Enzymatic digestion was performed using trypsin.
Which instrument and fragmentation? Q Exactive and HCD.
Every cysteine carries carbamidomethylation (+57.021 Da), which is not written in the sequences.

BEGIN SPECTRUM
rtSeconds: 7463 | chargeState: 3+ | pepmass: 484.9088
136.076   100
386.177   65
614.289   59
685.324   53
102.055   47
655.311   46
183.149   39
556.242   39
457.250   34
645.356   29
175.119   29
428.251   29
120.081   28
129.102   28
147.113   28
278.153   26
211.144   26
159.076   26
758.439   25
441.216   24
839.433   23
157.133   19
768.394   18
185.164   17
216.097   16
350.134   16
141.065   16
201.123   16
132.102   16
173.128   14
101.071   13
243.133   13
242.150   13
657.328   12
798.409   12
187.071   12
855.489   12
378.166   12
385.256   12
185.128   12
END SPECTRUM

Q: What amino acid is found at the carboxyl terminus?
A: K = lysine.

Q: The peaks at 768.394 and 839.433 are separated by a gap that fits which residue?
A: The interval measures 71.039 and matches alanine (A), residue mass 71.037.

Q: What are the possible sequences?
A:
  RDNVEALVDYMK | 0.99

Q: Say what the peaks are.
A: 147.113 [y1], 278.153 [y2], 441.216 [y3], 556.242 [y4], 655.311 [y5], 768.394 [y6], 839.433 [y7], 386.177 [b3], 614.289 [b5], 685.324 [b6], 798.409 [b7], 129.102 [y1-H2O], 657.328 [a6], 157.133 [internal-AL-CO], 185.128 [internal-AL], 378.166 [internal-VDY], 102.055 [imm. E], 136.076 [imm. Y]

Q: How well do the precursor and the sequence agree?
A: We calculate m/z 484.9099, so the error is -2.3 ppm.

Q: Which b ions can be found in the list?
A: b3, b5, b6 and b7.

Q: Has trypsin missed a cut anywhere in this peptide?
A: 1; cleavage was missed after R1.